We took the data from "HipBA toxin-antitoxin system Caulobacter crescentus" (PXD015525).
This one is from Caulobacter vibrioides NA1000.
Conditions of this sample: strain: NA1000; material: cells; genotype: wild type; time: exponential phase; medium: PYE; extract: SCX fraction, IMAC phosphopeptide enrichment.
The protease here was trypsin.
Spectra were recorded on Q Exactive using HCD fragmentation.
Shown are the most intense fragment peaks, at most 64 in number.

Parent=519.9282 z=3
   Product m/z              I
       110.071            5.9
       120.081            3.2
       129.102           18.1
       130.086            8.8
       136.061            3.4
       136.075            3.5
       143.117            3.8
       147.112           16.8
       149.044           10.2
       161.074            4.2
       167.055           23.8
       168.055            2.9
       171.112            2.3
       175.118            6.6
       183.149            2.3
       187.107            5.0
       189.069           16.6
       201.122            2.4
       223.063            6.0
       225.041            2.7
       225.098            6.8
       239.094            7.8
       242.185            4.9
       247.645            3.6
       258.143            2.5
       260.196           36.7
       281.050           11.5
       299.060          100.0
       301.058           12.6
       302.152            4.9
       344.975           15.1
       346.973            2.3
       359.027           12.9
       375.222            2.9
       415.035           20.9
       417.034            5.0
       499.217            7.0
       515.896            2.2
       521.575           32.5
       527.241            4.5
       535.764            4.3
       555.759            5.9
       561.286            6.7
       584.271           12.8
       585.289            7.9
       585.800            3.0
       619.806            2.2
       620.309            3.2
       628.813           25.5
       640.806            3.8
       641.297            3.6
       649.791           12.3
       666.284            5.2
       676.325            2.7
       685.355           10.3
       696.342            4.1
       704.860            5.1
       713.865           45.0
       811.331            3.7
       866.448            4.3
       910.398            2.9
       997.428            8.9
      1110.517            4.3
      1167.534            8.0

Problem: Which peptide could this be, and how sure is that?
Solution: {"MGLSVTRHDGEDLK": 0.99}

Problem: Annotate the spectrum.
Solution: 147.112 y1, 260.196 y2, 375.222 y3, 561.286 y5, 535.764 y9^2, 628.813 y11^2, 685.355 y12^2, 713.865 y13^2, 189.069 b2, 302.152 b3, 649.791 b12^2, 129.102 y1-H2O, 130.086 y1-NH3, 242.185 y2-H2O, 619.806 y11-H2O^2, 704.860 y13-H2O^2, 161.074 a2, 258.143 GLS internal, 110.071 immonium H, 620.309 y11-H2O^2 M+1

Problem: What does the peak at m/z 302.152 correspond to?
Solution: m/z 302.152 is b3: the first 3 residues (MGL), charge 1+.